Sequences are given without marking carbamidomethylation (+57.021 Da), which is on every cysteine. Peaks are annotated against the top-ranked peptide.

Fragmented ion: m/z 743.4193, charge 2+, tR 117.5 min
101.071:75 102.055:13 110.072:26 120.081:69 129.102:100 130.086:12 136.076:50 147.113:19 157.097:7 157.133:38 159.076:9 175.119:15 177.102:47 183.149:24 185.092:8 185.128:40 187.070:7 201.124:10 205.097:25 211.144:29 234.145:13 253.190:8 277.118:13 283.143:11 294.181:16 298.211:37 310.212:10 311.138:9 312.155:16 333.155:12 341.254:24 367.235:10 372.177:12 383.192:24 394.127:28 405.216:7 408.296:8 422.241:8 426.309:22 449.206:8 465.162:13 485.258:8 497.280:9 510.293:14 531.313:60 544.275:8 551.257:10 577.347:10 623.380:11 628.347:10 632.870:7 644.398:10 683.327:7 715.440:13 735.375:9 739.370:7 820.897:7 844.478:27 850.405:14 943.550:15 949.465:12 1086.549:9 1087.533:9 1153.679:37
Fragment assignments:
147.113  y1
234.145  y2
531.313  y5
644.398  y6
715.440  y7
844.478  y8
943.550  y9
1153.679  y11
577.347  y11^2
205.097  b2
333.155  b3
129.102  y1-18
130.086  y1-17
177.102  a2
310.212  internal PLV
510.293  internal PLVEA
623.380  internal PLVEAL
101.071  immonium Q
102.055  immonium E
120.081  immonium F
Call: GFQPLVEALPSISK - very high, 99%
Mods: none; Theoretical neutral mass: 1484.8239 Da; Bonds covered: 9 of 13; Observed mass: 1484.824 Da

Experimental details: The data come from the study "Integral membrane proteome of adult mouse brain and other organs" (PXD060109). The sample was obtained from Mus musculus. Sample details: genotype: wild type; material: lung; extract: integral membrane fraction (carbonate-extracted); time: adult. The proteins were cleaved with trypsin.